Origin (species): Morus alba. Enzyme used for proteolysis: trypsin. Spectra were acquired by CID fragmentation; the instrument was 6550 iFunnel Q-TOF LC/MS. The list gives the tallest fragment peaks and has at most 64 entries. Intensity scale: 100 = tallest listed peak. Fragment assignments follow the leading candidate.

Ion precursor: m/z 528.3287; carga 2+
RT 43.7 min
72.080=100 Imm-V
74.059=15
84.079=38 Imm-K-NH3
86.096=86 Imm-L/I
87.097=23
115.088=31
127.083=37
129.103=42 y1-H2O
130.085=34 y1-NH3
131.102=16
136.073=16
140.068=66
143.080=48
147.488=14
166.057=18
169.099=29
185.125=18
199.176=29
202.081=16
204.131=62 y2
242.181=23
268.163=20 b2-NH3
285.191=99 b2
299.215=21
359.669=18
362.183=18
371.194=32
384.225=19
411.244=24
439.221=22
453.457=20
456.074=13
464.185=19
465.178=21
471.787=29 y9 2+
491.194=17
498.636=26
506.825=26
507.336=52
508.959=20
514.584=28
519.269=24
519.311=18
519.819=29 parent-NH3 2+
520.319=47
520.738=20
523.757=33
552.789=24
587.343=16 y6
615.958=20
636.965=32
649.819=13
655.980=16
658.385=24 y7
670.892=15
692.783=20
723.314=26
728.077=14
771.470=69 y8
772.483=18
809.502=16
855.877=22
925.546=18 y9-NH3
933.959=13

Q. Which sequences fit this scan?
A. LK[Carbamyl]IAQGVVGK
P(correct): 0.90

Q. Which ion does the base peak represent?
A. Ion: Imm-V. m/z: 72.080. Corresponds to the immonium ion of valine.

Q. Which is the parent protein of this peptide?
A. Inosine-5'-monophosphate dehydrogenase (L484_019247, W9RD41, Morus notabilis), residues 423 to 432.

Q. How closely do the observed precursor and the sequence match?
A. Error in ppm: -6.7 (calculated m/z 528.3322).

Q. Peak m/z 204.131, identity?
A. The peak at m/z 204.131 is y2: the last 2 residues (GK), charge 1+.